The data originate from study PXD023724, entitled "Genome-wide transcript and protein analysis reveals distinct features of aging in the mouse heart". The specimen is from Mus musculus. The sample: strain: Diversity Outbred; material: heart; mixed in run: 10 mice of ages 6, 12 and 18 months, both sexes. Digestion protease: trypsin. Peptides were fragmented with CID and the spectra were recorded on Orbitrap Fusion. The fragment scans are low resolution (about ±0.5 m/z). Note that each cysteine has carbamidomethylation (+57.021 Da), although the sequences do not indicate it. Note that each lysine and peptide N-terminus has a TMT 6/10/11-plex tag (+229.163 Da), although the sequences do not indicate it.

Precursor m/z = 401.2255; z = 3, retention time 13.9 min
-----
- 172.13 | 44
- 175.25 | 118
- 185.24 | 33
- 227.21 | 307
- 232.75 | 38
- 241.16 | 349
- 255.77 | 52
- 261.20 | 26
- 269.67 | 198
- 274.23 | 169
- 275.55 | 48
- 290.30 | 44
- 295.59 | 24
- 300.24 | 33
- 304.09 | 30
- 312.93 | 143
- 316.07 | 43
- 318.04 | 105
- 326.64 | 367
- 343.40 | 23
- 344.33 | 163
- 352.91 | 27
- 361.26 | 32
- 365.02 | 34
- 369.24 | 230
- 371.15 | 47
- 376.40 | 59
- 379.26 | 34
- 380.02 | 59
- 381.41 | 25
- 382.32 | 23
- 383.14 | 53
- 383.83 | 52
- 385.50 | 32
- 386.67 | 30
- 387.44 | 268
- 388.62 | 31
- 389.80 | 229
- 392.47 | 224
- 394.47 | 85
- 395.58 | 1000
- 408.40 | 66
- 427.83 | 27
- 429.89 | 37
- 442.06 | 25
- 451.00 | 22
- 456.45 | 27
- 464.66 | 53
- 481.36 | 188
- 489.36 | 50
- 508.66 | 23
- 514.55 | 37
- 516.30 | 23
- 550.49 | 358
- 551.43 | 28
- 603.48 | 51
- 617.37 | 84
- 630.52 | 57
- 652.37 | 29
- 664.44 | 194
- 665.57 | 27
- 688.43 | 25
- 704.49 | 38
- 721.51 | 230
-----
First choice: NHGNYIVR
Conf.: very high
PTMs: only the fixed ones; Elemental formula: C50[13C]4H85N16[15N]O14; Calculated monoisotopic mass: 1200.6566 Da; Intensity explained: 57%; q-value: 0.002; Species: Mus musculus; Measured neutral mass: 1200.655 Da; Peptide ends: one end was not made by the enzyme
Interpreted peaks:
| m/z | ion |
|---|---|
| 175.25 | y1 |
| 241.16 | b2^2+ |
| 269.67 | b3^2+ |
| 274.23 | y2 |
| 326.64 | b4^2+ |
| 344.33 | b1 |
| 361.26 | y6^2+ |
| 387.44 | y3 |
| 388.62 | y3 isotope |
| 395.58 | parent-H2O^3+ |
| 429.89 | y7^2+ |
| 481.36 | b2 |
| 550.49 | y4 |
| 551.43 | y4 isotope |
| 652.37 | b4 |
| 664.44 | y5 |
| 665.57 | y5 isotope |
| 721.51 | y6 |